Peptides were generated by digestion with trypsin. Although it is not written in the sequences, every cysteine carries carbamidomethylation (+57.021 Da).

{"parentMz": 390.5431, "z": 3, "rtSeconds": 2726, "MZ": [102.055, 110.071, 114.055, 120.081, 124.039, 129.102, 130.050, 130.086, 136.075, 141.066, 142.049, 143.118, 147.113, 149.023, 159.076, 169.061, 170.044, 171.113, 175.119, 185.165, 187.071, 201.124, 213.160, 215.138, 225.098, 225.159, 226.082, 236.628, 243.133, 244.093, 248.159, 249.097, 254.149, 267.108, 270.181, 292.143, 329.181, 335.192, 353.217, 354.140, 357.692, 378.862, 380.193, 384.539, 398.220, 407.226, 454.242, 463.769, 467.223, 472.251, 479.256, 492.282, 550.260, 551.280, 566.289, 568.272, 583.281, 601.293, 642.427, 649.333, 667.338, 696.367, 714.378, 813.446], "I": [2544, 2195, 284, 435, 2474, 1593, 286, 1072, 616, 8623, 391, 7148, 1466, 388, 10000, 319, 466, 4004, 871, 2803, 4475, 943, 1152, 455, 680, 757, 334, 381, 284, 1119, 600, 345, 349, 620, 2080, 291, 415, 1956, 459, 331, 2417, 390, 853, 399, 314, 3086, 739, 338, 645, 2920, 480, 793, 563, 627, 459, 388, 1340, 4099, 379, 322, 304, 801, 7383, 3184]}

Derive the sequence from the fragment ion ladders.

Precursor neutral mass is 1168.607 Da (m/z 390.5431, charge state 3+).

y series, read from the C-terminus, starting from water plus a proton (19.018):
y1 147.113: +128.095 = K
y2 248.159: +101.046 = T
y3 335.192: +87.033 = S
y4 472.251: +137.059 = H
y5 601.293: +129.042 = E
y6 714.378: +113.085 = L/I
y7 813.446: +99.068 = V
Subtract the last y ion from the whole peptide (MH+): 356.17 = a stretch of undetermined residues

Stepping through the b ions from the N-terminus, beginning from a proton (1.007):
b(n) 187.071: +186.064 = a gap that may be W, or A + D, or E + G (this step gives no order)
b(n) 244.093: +57.022 = G

b 244.093 plus y 813.446 differs from the neutral mass plus two protons by 113.08 = L/I

Combined: [186.064]GLVLEHSTK. These steps give only the mass of each gap. Mass does not tell L from I, so L stands for either.

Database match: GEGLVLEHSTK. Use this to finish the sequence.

GE weighs 186.064, for the gap of 186.064.
The peptide's calculated mass is 1168.609 Da.

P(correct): 99%
Peak labels: 147.113 is y1; 248.159 is y2; 335.192 is y3; 472.251 is y4; 236.628 is y4(2+); 601.293 is y5; 714.378 is y6; 357.692 is y6(2+); 813.446 is y7; 407.226 is y7(2+); 463.769 is y8(2+); 492.282 is y9(2+); 187.071 is b2; 244.093 is b3; 129.102 is y1-18; 130.086 is y1-17; 454.242 is y4-18; 583.281 is y5-18; 292.143 is y5-18(2+); 696.367 is y6-18; 398.220 is y7-18(2+); 169.061 is b2-18; 226.082 is b3-18; 159.076 is a2; 384.539 is precursor-18(3+); 143.118 is int GL-28; 171.113 is int GL; 185.165 is int LV-28; 213.160 is int LV; 215.138 is int LE-28; 225.098 is int HS; 243.133 is int LE; 249.097 is int EH-18; 267.108 is int EH; 270.181 is int GLV; 354.140 is int EHS; 380.193 is int LEH; 467.223 is int LEHS; 102.055 is Imm-E; 110.071 is Imm-H